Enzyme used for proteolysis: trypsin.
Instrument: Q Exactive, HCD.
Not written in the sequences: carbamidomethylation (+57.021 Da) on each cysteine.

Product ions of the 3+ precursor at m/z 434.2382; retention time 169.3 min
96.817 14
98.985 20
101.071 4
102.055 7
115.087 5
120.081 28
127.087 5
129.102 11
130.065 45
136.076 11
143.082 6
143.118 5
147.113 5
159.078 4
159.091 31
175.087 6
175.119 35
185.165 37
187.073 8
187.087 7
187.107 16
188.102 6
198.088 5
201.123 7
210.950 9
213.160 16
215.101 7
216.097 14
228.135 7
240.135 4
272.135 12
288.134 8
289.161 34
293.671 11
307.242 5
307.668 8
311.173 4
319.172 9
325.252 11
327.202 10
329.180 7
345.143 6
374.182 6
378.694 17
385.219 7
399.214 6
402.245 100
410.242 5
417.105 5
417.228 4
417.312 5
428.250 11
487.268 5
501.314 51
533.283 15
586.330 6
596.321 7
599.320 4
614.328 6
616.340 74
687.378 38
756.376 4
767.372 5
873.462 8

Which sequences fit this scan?
VLNTWADVLNR
Posterior probability: 0.99

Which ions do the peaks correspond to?
int. AD-CO 159.08
imm(W) 159.09
y1 175.12
a2 185.17
int. AD 187.07
int. DV-CO 187.11
int. NT-CO 188.10
int. NT-H2O 198.09
b2 213.16
int. DV 215.10
int. NT 216.10
int. LN 228.14
y2-NH3 272.14
int. TW 288.13
y2 289.16
int. LNT-H2O 311.17
b3 327.20
int. LNT 329.18
y3-NH3 385.22
y3 402.25
b4-H2O 410.24
b4 428.25
y4 501.31
a5 586.33
b5-H2O 596.32
y5-NH3 599.32
b5 614.33
y5 616.34
y6 687.38
y7 873.46

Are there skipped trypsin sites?
There are none.

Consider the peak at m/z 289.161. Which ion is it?
m/z 289.161 corresponds to y2, i.e. the last 2 residues (NR), charge 1+.

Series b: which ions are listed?
b2, b3, b4 and b5.

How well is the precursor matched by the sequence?
Calc. m/z 434.2385, error -0.6 ppm.